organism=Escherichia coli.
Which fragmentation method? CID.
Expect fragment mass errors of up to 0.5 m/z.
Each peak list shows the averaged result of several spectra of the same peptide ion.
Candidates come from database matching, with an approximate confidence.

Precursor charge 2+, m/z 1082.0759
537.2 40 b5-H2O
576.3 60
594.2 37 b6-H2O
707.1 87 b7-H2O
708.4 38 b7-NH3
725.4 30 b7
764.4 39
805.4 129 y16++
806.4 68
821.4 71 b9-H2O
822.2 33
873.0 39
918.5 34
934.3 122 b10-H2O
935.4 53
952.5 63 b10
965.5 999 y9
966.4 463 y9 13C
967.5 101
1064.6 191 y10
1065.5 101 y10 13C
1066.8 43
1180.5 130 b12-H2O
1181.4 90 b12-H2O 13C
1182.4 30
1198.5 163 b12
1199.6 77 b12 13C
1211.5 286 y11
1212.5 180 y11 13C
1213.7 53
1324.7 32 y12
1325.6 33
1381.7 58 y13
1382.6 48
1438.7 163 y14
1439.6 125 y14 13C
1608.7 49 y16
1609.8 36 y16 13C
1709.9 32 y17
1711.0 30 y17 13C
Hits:
1. EPNITGLGGIFVPSSGIVSYR (prob. 90%)
Modifications: none; Chemical formula: C98H155N25O30; Intensity explained: 86%; Order taken from the database: E1-I4, G6-L7, P13-R21